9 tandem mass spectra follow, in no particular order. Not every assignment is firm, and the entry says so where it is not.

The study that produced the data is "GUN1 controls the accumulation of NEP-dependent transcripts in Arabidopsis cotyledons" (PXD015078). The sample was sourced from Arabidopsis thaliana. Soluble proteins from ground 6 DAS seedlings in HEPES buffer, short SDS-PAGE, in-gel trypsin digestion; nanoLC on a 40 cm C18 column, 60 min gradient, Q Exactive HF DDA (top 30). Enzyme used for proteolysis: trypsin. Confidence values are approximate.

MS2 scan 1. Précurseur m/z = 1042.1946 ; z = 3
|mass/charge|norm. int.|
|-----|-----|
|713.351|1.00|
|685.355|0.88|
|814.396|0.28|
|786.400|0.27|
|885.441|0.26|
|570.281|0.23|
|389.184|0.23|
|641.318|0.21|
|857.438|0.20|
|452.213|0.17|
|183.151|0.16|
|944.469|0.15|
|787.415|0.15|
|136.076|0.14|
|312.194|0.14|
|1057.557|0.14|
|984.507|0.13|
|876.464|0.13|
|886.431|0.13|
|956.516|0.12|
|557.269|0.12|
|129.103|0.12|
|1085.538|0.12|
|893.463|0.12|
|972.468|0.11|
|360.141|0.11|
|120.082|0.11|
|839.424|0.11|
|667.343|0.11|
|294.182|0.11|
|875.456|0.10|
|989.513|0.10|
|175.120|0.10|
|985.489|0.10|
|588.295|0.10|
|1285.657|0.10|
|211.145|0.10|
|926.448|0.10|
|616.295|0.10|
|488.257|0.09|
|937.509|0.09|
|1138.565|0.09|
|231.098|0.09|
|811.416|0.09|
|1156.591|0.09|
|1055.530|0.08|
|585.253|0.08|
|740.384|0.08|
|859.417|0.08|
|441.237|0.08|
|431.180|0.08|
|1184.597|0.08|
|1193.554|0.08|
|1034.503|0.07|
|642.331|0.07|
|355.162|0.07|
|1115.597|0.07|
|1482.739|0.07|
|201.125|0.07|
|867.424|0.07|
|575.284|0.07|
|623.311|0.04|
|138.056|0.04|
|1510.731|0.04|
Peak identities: y6 616.295, y7 +P 713.351, y8 +T 814.396, y9 +A 885.441, y10 +V 984.507, y11 +A 1055.530, y12 +E 1184.597, y21 2+ 1034.503, b2 +IS 201.125, b11 944.469, b12 +I 1057.557, b14 +VE 1285.657, y1-H2O 129.103, y3-NH3 360.141, y4-NH3 431.180, y9-H2O 867.424, y15-NH3 1510.731, y17-H2O 2+ 839.424, b11-H2O 926.448, b17-H2O 1482.739, internal-PIT-H2O 294.182, internal-PIT 312.194, internal-PAAD 355.162, internal-PITE 441.237, internal-PPAAD 452.213, internal-PITEE 570.281, internal-PITEEA 641.318
Best candidate: ISGVSAEGSGVIVEGSAPITEEAVATPPAADS[Formyl]K
Confidence: outside chance
Other candidates: ISGVSAEGSGVIVEGS[Formyl]APITEEAVATPPAADSK (outside chance); ISGVSAEGSGVIVEGSAPITEEAVAT[Formyl]PPAADSK (outside chance)
Same sequence; the site is what is uncertain.

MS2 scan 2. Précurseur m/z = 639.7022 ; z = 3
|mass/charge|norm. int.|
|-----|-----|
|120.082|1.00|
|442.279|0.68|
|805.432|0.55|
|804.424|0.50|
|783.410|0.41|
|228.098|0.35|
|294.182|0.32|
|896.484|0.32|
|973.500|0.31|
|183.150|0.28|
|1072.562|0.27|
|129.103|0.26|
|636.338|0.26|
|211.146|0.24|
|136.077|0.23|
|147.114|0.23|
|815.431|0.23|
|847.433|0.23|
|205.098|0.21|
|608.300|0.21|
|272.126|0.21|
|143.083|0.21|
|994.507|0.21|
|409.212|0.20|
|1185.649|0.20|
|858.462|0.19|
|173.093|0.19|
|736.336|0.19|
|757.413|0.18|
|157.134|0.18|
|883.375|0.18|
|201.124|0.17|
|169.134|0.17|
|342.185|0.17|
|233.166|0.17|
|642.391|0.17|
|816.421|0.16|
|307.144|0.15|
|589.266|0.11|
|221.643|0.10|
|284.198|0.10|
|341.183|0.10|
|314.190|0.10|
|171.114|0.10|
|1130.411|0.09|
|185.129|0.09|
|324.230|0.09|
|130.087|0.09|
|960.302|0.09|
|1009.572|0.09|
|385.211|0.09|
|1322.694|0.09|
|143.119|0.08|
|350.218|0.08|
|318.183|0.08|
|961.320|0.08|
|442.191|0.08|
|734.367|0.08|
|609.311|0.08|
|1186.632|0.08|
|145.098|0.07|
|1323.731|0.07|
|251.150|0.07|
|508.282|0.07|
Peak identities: y4 442.279, y4 2+ 221.643, y6 +SL 642.391, y7 +S[Formyl] 757.413, y8 +T 858.462, y9 +D 973.500, y10 +V 1072.562, y11 +L 1185.649, y12 +H 1322.694, b2 +AT 173.093, a2 145.098
Best candidate: ATPLIVHLVDTS[Formyl]SLPLGR
Confidence: probable
Chemical formula: C86H145N23O26

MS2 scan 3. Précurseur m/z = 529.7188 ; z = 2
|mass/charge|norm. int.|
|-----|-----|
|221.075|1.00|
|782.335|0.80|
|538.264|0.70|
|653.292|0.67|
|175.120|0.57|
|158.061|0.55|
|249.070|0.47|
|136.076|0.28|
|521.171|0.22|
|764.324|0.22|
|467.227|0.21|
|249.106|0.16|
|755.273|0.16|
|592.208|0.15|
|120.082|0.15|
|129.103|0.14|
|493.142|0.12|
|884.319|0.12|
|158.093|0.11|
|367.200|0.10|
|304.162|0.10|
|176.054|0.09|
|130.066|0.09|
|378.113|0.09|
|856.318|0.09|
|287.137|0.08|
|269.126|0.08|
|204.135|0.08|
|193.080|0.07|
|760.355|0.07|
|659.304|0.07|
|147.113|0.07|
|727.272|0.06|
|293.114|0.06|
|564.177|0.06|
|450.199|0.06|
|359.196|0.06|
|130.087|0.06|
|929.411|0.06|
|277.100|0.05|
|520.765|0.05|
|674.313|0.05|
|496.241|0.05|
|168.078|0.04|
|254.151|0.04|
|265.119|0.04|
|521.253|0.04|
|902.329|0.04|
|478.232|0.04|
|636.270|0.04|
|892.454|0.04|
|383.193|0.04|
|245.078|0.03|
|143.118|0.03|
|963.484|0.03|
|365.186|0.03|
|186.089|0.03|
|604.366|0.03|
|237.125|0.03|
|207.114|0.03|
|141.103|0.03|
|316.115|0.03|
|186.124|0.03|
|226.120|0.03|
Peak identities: nothing assigned
Best candidate: not identified

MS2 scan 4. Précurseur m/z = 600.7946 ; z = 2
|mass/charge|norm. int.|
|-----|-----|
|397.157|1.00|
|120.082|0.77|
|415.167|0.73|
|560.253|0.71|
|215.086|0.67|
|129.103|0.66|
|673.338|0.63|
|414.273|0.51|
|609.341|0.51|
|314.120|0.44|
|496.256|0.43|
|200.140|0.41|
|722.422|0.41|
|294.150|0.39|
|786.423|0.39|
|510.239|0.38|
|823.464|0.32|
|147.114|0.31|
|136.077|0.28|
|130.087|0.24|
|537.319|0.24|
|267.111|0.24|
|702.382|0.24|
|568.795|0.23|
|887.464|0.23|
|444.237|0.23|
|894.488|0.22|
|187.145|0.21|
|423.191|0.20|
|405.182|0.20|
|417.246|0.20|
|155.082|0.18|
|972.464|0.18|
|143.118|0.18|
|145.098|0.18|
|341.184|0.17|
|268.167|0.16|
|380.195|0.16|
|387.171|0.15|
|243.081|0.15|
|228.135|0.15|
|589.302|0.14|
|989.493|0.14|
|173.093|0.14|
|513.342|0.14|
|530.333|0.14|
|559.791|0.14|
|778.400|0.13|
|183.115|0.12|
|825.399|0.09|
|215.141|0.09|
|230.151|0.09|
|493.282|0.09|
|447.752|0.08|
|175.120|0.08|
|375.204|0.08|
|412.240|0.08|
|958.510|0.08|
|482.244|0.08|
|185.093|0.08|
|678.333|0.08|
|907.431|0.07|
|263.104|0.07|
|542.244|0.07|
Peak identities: y1 +K 147.114, y2 +M[Oxidation] 294.150, y3 +E 423.191, y4 +H 560.253, y5 +L 673.338, y6 +L 786.423, y7 +T 887.464, y7 2+ 444.237, y8 +A 958.510, b2 +C[Pyro-carbamidomethyl]V 243.081, b3 +A 314.120, b4 +T 415.167, b7 +LLH 778.400, b8 +E 907.431, y1-H2O 129.103, y1-NH3 130.087, y2-CH4SO 230.151, y3-H2O 405.182, y4-CH4SO 496.256, y4-H2O 542.244, y5-CH4SO 609.341, y6-CH4SO 722.422, y7-CH4SO 2+ 412.240, b4-H2O 397.157, b5-H2O 510.239, a2 215.086, a4 387.171, parent-CH4SO 2+ 568.795, internal-AT-CO 145.098, internal-AT-H2O 155.082, internal-AT 173.093, internal-TL-CO 187.145, internal-TL 215.141, internal-HE 267.111, internal-LHE 380.195, internal-LLHE 493.282
Best candidate: C[Pyro-carbamidomethyl]VATLLHEM[Oxidation]K
Confidence: favoured

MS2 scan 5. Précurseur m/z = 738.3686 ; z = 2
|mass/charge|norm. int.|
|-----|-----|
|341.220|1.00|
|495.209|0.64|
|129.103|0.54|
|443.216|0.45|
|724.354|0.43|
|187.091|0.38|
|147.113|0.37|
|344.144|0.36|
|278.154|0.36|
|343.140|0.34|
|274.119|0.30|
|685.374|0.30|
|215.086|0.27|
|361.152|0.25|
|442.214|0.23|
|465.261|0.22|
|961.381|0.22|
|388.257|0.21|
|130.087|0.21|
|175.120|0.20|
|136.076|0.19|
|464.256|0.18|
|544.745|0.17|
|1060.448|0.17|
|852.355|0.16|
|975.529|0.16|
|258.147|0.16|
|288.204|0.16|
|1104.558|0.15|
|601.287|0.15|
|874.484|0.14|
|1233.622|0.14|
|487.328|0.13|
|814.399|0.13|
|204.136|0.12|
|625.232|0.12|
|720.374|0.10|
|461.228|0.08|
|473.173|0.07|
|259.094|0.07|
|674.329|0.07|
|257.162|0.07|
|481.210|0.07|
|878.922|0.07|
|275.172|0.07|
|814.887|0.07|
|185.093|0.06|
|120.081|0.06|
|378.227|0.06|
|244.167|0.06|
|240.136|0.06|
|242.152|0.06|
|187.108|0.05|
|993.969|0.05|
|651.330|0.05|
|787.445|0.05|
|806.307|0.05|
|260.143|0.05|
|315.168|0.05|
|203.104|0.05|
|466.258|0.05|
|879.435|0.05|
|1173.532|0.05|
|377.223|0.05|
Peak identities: y1 +K 147.113, y2 +Q 275.172, y3 +L 388.257, y4 +V 487.328, y6 +YH 787.445, y7 +S 874.484, y8 +T 975.529, y9 +E 1104.558, b7 852.355, b8 2+ +H 495.209, b9 2+ +V 544.745, b10 2+ +L 601.287, y1-H2O 129.103, y1-NH3 130.087, y2-H2O 257.162, y2-NH3 258.147, internal-VLQ 341.220, imm. Y 136.076
Best candidate: M[Oxidation]IE[Dehydrated]ETSYHVLQK
Confidence: uncertain

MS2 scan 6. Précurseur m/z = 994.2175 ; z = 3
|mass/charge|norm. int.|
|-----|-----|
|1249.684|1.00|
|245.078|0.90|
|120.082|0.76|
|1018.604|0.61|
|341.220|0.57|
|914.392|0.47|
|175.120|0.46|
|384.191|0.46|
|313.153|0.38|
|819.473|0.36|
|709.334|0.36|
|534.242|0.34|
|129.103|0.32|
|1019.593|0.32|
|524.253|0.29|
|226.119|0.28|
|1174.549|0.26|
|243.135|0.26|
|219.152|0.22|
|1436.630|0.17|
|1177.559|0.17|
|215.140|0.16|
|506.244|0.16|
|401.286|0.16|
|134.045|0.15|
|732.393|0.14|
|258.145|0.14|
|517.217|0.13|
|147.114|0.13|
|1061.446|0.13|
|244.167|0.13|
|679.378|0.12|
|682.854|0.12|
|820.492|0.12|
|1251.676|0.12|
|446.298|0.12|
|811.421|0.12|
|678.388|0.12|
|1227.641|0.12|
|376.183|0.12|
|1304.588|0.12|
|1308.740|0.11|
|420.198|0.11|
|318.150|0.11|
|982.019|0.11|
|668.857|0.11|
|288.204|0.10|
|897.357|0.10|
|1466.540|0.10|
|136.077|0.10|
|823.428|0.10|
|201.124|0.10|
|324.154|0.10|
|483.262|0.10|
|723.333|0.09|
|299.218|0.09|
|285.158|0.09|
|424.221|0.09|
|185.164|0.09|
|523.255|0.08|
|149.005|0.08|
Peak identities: y1 +K 147.114, y2 +P 244.167, y3 +P 341.220, y9 1018.604, y22 2+ 1249.684, b3 +[Formyl]-NGI 313.153, b4 +A 384.191, b5 +V 483.262, b11 1227.641, b12 2+ +H 682.854, b13 2+ +V 732.393, b15 2+ +TG 811.421, b18 2+ +LLD 982.019, y1-H2O 129.103, a3 285.158, internal-VTG 258.145, internal-PPELIQ 678.388, imm. Y 136.077
Best candidate: [Formyl]-NGIAVEKPIYNHVTGLLDPPELIQPPK
Confidence: outside chance

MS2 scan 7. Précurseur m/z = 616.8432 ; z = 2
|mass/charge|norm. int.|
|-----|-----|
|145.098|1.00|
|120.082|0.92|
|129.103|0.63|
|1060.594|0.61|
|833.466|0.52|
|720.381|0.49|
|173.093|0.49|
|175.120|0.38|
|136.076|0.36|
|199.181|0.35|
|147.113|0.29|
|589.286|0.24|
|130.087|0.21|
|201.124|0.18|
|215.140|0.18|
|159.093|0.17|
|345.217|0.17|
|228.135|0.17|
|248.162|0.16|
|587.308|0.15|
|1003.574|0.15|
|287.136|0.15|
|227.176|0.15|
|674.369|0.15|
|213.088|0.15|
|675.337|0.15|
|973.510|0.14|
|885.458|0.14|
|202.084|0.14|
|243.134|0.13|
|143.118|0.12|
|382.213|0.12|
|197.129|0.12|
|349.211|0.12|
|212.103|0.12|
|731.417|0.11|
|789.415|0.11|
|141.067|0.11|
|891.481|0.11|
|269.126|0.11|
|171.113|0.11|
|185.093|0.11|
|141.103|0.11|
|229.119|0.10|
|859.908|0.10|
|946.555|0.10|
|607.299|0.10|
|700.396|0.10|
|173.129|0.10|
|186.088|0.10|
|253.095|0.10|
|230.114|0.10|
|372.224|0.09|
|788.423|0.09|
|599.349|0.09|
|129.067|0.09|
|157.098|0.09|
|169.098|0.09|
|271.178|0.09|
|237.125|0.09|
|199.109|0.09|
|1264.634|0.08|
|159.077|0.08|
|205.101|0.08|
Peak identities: y1 +K 147.113, y2 +T 248.162, y3 +T 349.211, y5 +T[Formyl]E 607.299, y6 +L 720.381, y7 +L 833.466, y8 +L 946.555, y9 +G 1003.574, y10 +G 1060.594, b2 +TA 173.093, b3 +G 230.114, b4 +G 287.136, y1-H2O 129.103, y1-NH3 130.087, y5-H2O 589.286, b3-H2O 212.103, b4-H2O 269.126, b5-H2O 382.213, a2 145.098, internal-AG 129.067, internal-GL-CO 143.118, internal-GL 171.113, internal-AGG 186.088, internal-LL-CO 199.181, internal-LT[Formyl]-CO 215.140, internal-LL 227.176, internal-GGL 228.135, internal-LT[Formyl] 243.134
Best candidate: TAGGLLLT[Formyl]ETTK
Confidence: probable
Chemical formula: C53H93N13O20; Protein's organism: Arabidopsis thaliana

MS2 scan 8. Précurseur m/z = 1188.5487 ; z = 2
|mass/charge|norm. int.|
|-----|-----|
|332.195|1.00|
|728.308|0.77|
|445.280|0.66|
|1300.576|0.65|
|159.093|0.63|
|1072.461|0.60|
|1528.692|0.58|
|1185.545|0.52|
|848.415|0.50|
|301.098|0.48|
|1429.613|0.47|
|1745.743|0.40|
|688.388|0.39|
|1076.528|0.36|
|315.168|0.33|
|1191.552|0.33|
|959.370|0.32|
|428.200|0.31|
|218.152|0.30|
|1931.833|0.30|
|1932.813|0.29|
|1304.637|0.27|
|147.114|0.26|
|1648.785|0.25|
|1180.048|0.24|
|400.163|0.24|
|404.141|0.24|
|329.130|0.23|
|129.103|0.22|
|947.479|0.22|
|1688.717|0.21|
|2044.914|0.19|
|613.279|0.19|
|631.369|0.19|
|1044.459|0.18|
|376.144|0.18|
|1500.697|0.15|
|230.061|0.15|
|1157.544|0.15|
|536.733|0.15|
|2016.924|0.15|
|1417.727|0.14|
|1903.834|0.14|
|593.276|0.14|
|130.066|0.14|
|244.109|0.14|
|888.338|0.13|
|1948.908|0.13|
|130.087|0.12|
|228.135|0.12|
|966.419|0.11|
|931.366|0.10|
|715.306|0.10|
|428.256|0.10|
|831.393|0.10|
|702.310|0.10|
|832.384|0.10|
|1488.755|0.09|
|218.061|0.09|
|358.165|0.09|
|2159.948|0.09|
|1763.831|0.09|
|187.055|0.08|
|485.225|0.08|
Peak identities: nothing assigned
Best candidate: none found

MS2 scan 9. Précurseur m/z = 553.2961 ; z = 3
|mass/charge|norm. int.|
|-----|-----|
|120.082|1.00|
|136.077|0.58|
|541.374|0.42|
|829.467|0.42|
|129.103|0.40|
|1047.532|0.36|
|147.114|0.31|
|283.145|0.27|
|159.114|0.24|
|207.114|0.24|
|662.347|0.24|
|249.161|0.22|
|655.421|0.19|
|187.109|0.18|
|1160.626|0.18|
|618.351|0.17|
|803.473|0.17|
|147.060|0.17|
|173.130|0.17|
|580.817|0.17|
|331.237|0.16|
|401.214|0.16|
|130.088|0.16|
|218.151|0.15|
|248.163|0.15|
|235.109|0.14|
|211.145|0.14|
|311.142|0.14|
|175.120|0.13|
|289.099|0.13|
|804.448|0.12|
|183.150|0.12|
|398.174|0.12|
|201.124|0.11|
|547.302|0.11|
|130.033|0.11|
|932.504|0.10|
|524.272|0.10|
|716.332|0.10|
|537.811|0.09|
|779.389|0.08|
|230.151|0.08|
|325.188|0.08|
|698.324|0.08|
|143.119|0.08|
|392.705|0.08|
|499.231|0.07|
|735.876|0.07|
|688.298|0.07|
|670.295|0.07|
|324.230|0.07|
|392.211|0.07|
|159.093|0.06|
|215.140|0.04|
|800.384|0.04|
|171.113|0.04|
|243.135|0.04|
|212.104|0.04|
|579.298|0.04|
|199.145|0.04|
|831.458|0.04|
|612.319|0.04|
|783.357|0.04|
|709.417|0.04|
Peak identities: y1 +K 147.114, y2 +T 248.163, y6 618.351, y8 +GK 803.473, y9 +E 932.504, y10 +D 1047.532, y10 2+ 524.272, y11 +I 1160.626, y11 2+ 580.817, y12 2+ +Y 662.347, y13 2+ +F 735.876, y14 2+ +S 779.389, b2 +VS 187.109, y1-H2O 129.103, y1-NH3 130.088, y2-H2O 230.151, a2 159.114, internal-SF-CO 207.114, internal-LT 215.140, internal-SF 235.109, internal-FY-CO 283.145, internal-FY 311.142, internal-SFY 398.174, imm. F 120.082, imm. Y 136.077
Best candidate: VSFYIDEGKGEALTK at M+1
Confidence: probable
Chemical formula: C75H117N17O25